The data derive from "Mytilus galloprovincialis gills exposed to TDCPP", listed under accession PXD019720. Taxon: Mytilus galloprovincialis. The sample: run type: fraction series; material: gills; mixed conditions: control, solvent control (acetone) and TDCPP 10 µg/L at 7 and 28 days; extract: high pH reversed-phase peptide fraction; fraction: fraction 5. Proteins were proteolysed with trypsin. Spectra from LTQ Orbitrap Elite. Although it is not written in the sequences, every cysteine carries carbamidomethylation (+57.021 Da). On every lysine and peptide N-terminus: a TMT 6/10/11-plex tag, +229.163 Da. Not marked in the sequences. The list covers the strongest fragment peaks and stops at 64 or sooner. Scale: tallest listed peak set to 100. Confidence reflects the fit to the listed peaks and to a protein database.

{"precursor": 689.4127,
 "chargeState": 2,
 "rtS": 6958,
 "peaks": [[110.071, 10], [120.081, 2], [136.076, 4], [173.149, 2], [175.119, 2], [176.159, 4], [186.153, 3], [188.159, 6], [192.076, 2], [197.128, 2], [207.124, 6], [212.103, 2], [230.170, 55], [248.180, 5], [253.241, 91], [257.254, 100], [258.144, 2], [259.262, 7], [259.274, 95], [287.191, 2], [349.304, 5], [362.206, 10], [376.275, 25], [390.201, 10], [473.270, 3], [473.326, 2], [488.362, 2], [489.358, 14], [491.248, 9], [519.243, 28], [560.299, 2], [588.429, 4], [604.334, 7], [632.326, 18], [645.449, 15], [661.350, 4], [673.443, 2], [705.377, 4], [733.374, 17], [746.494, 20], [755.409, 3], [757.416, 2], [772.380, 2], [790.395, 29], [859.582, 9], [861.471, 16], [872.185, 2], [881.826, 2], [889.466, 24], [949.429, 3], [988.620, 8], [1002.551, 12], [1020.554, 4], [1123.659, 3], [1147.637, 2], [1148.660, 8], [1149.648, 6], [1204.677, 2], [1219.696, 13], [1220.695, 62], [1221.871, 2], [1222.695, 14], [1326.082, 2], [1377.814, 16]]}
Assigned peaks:
376.275	y1 +K
489.358	y2 +L
588.429	y3 +V
645.449	y4 +G
746.494	y5 +T
859.582	y6 +L
988.620	y7 +E
390.201	b1 +C
519.243	b2 +E
632.326	b3 +L
733.374	b4 +T
790.395	b5 +G
889.466	b6 +V
1002.551	b7 +L
772.380	b5-H2O
362.206	a1
491.248	a2
604.334	a3
705.377	a4
861.471	a6
1377.814	p
258.144	internal-TGV
230.170	tag ion
Candidate: CELTGVLK
Confidence: 0.99
Modified residues: only the fixed ones; Elemental formula: C55[13C]8H110N12[15N]2O17S; Theoretical neutral mass: 1376.8103 Da; Cleavages seen: 7 of 7; From protein: F-actin-capping protein subunit alpha (MGAL_10B035843, A0A8B6DYJ0); Position in protein: 177-184; Residues whose order the peaks leave open: none